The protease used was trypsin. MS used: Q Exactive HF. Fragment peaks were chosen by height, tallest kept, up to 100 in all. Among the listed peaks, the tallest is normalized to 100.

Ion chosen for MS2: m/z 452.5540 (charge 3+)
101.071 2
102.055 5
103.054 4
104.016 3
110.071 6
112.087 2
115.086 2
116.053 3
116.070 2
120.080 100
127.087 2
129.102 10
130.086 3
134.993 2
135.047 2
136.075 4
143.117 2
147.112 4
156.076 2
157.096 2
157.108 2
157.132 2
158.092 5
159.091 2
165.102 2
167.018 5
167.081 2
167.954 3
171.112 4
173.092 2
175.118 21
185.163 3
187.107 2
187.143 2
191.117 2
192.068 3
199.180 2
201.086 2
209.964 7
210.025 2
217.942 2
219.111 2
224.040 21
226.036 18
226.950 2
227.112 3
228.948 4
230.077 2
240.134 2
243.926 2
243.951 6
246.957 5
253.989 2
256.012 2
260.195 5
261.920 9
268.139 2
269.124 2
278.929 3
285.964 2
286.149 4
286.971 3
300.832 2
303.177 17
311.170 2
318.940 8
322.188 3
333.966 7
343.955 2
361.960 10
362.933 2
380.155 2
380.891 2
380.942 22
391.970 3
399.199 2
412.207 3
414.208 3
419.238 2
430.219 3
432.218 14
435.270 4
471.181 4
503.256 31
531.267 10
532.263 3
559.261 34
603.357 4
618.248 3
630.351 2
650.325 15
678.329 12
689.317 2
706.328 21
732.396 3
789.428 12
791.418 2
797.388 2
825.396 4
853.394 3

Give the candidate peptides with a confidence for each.
RWSEFFAEQR
Match confidence: secure
Other possibilities: none

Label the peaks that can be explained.
Imm-Q (101.071), Imm-E (102.055), Imm-R-NH3 (112.087), Imm-F (120.080), y1-H2O (157.108), y1-NH3 (158.092), Imm-W (159.091), internal-AE-CO (173.092), y1 (175.118), internal-FA-CO (191.117), internal-AE (201.086), internal-FA (219.111), y2-NH3 (286.149), y2 (303.177), y6++ (399.199), b3-H2O (412.207), y3-H2O (414.208), b3 (430.219), y3 (432.218), y4 (503.256), a4 (531.267), b4 (559.261), y5 (650.325), precursor++ (678.329), b5 (706.328), y6 (797.388), a6 (825.396), b6 (853.394)